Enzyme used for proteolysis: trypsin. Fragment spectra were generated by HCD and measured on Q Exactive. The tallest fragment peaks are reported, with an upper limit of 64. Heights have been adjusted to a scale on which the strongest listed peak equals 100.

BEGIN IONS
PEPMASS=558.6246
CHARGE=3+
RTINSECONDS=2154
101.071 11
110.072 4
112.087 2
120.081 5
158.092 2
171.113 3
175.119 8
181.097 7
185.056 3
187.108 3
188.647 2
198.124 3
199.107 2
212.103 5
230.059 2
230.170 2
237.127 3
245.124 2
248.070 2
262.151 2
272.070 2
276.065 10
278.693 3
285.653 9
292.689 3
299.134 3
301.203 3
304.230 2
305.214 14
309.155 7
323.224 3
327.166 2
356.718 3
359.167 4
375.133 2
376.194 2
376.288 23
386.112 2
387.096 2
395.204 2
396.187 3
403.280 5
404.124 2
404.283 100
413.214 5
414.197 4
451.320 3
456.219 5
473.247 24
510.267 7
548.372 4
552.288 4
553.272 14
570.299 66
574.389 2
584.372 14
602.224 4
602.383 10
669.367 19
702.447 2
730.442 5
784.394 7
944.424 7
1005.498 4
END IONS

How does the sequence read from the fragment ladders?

Precursor m/z 558.6246, charge 3+, neutral mass 1672.852 Da.

y series, read from the C-terminus, beginning at water plus a proton (19.018):
y1 175.119: +156.101 = R
y2 262.151: +87.032 = S
y3 376.194: +114.043 = N
y4 473.247: +97.053 = P
y5 570.299: +97.052 = P
y6 669.367: +99.068 = V
y7 784.394: +115.027 = D
y8 944.424: +160.030 = C(+57.02)
How far from the last y ion to MH+? 729.44 = a gap of unknown composition

b series read N-terminus first; origin at a proton (1.007):
b1 404.283: +403.276 = V with the terminal +304.21
b3 602.383: +198.100 = a mass that would fit P + T
b4 730.442: +128.059 = Q
b6 1005.498: +275.056 = a mass that would fit C(+57.02) + D

Putting the steps together: [TMTpro]-V[gap 198.100]QC[Carbamidomethyl]DVPPNSR. This is not a full sequence.

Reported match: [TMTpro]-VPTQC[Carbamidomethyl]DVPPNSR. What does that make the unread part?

198.100 Da is PT, whose residues add up to 198.100.
Its calculated mass is 1672.853 Da, and the precursor gives 1672.852.

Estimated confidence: confident, 99%
Matched peaks: 175.119: y1; 262.151: y2; 376.194: y3; 473.247: y4; 237.127: y4++; 570.299: y5; 285.653: y5++; 669.367: y6; 784.394: y7; 944.424: y8; 404.283: b1; 602.383: b3; 730.442: b4; 1005.498: b6; 158.092: y1-NH3; 245.124: y2-NH3; 359.167: y3-NH3; 456.219: y4-NH3; 552.288: y5-H2O; 553.272: y5-NH3; 584.372: b3-H2O; 376.288: a1; 574.389: a3; 702.447: a4; 171.113: PT-CO internal; 181.097: PT-H2O internal; 199.107: PT internal; 212.103: PN internal; 248.070: C[Carbamidomethyl]D-CO internal; 276.065: C[Carbamidomethyl]D internal; 299.134: PNS internal; 309.155: PPN internal; 327.166: PTQ internal; 375.133: C[Carbamidomethyl]DV internal; 396.187: PPNS internal; 404.124: QC[Carbamidomethyl]D internal; 602.224: PTQC[Carbamidomethyl]D internal; 101.071: imm(Q); 112.087: imm(R-NH3); 305.214: tag ion